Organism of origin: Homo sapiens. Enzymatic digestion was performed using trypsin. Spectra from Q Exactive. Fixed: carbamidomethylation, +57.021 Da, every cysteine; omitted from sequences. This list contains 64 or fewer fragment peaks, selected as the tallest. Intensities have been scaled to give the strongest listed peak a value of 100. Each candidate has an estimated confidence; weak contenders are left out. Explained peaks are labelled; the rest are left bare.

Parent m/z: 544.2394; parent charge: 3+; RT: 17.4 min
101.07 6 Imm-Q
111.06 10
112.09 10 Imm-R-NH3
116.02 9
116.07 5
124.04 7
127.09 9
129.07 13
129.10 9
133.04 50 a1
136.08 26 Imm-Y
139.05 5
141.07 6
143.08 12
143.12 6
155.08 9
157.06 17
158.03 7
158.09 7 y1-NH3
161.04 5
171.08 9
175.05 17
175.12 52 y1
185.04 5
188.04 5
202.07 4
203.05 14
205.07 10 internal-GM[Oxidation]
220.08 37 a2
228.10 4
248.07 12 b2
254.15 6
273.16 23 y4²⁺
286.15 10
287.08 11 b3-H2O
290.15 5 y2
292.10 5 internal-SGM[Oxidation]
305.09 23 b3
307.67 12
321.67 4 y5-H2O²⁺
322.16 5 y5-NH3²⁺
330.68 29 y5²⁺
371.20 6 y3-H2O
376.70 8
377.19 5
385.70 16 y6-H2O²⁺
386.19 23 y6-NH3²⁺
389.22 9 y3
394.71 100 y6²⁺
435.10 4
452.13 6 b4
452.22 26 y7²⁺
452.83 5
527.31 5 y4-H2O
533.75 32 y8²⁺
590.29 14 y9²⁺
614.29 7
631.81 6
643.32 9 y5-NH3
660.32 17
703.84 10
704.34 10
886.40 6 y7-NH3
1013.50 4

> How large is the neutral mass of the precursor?
The calculation (m/z − 1.00728) × 3 returns 1629.696 Da.

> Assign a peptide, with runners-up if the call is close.
CSGM[Oxidation]LYDQDRVDR, probability 99%

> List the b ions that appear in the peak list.
b2, b3 and b4.

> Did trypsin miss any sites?
1 left uncut: after R10.

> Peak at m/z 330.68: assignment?
The signal at m/z 330.68 is annotated y5²⁺: the last 5 residues (DRVDR), charge 2+.